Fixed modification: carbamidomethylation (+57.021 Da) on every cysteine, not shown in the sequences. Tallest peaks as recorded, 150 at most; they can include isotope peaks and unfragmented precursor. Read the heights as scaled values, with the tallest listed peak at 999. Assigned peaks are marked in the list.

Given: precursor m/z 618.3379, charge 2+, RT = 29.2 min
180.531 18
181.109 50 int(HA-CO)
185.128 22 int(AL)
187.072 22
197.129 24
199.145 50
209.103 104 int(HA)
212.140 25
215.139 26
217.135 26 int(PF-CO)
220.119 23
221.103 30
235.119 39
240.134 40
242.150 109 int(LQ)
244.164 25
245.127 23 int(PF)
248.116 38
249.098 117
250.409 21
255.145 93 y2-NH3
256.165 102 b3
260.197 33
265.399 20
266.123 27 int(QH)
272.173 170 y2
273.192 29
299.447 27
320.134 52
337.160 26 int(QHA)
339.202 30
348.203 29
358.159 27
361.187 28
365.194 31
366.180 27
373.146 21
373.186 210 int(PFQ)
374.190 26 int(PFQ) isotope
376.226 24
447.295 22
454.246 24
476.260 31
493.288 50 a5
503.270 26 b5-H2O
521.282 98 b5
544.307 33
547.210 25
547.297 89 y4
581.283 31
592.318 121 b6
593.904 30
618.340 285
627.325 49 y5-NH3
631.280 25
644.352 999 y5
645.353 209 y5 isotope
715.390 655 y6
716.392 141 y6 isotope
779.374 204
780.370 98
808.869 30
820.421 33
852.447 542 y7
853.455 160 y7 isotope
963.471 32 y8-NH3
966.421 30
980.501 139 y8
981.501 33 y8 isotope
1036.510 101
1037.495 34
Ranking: {"AALQHAPFQPR": "99%"}
Modifications: none; Elemental formula: C56H86N18O14; Calculated mass: 1234.6571 Da; Precursor error: +3.4 ppm; Matched intensity: 69%; Bond coverage: 6 of 10; Protein's organism: Leishmania mexicana; Neutral mass: 1234.661 Da; Order not fixed by the main ion series: A1-L3, F8-Q9, P10-R11

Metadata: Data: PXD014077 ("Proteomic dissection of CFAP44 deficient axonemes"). Origin (species): Leishmania mexicana MHOM/GT/2001/U1103. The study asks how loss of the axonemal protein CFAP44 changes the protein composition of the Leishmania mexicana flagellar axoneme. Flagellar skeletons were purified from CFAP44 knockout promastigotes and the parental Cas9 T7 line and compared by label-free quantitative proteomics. Sample conditions: strain: MHOM/GT/2001/U1103 Cas9 T7; material: flagellar skeletons (axonemes) of promastigotes; genotype: parental (Cas9 T7); extract: detergent- and salt-insoluble flagellar skeleton fraction. The proteins underwent trypsin digestion. The mass spectrometer used was Q Exactive, with HCD as the fragmentation method.